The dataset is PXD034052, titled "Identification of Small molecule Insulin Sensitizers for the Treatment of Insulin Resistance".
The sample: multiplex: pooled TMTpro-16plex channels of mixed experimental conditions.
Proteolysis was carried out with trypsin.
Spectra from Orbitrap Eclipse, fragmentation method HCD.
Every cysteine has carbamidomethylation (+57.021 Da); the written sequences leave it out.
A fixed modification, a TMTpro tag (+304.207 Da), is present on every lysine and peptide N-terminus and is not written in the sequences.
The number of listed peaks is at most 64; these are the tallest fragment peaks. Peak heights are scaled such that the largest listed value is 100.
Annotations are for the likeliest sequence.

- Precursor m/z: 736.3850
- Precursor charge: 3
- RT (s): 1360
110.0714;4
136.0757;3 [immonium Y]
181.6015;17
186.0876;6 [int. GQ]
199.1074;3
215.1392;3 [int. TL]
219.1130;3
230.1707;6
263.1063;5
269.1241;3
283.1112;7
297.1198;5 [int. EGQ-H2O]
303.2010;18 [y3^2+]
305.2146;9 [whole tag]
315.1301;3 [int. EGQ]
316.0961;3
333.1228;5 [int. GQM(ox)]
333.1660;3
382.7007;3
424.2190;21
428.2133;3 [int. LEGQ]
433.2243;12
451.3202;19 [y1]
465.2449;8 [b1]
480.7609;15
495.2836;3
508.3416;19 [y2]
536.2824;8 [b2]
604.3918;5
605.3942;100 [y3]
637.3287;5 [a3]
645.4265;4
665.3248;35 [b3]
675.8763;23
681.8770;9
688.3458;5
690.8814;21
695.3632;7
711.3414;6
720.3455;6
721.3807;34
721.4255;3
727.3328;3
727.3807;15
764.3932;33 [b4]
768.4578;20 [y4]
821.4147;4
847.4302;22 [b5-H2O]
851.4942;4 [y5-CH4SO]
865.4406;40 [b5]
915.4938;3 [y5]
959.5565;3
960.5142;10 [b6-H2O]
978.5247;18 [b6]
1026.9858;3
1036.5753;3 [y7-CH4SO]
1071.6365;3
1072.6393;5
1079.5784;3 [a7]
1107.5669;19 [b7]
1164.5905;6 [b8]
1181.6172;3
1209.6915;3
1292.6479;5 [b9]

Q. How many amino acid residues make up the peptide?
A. Residue count: 14.

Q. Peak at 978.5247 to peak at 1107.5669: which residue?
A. The interval measures 129.0422 and matches glutamate (E), residue mass 129.0426.

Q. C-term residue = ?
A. Lysine (K).

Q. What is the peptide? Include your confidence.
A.
#1 CAEVTLEGQM(ox)YPGK - confident, 99%

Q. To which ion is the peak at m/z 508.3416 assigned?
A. That's y2 at m/z 508.3416, in other words the last 2 residues (GK), charge 1+.